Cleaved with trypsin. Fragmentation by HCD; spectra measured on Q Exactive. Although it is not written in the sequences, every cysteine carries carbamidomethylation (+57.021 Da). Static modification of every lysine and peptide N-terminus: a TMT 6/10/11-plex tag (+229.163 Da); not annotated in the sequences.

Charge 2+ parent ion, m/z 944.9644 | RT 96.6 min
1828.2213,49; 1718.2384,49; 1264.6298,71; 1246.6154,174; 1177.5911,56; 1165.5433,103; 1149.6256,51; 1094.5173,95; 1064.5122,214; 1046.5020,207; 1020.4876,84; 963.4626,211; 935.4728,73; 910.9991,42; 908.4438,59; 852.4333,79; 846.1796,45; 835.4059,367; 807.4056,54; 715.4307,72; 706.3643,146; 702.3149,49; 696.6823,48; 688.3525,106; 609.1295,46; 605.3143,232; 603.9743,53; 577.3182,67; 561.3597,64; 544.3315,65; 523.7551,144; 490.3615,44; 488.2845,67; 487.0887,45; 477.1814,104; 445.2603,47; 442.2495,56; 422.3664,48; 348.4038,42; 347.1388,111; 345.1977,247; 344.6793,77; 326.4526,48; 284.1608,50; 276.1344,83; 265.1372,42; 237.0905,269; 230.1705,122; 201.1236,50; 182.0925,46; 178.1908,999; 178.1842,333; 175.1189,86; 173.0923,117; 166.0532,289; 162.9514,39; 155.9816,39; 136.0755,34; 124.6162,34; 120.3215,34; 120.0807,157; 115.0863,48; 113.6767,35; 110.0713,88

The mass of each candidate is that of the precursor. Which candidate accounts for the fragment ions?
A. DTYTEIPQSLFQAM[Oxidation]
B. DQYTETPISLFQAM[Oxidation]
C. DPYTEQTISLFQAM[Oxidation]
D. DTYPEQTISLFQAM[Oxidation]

DPYTEQTISLFQAM[Oxidation], choice C.

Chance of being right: 99%
Annotation: y1+ = 166.05, y2+ = 237.09, b1+ = 345.20, b2+ = 442.25, b3+ = 605.31, b4+ = 706.36, b5+ = 835.41, b6+ = 963.46, b7+ = 1064.51, b8+ = 1177.59, b9+ = 1264.63, y2-CH4SO+ = 173.09, y3-H2O+ = 347.14, y7-H2O+ = 807.41, b4-H2O+ = 688.35, b7-H2O+ = 1046.50, b9-H2O+ = 1246.62, a3+ = 577.32, a6+ = 935.47, int(IS) = 201.12, int(FQ) = 276.13, Imm-F = 120.08, Imm-Y = 136.08, tag ion = 230.17